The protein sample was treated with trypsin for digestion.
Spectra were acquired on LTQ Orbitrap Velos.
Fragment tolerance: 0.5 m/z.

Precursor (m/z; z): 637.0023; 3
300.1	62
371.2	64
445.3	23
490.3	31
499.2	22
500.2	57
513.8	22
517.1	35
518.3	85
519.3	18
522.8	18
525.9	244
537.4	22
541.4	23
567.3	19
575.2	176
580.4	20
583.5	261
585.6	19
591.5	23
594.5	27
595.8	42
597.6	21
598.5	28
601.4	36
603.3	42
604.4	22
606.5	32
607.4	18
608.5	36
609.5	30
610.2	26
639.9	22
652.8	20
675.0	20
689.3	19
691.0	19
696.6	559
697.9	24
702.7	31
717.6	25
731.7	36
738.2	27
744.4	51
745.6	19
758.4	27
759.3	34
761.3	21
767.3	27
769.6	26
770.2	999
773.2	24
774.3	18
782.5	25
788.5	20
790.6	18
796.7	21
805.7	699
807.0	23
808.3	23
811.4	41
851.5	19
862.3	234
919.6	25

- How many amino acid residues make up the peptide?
  A total of 17 residues.

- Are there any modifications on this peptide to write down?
  No, none to report.

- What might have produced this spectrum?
  ADIAFLIDGSYNIGQRR
Confidence: confident
Lower-ranked matches: none in contention

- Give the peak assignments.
  300.1	b3
371.2	b4
518.3	b5
519.3	b5+i
525.9	y9^2
583.5	y10^2
639.9	y11^2
696.6	y12^2
744.4	b7
745.6	b7+i
770.2	y13^2
805.7	y14^2
862.3	y15^2
919.6	y16^2

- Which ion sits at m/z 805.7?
  m/z 805.7: y14^2, the last 14 residues (AFLIDGSYNIGQRR), charge 2+.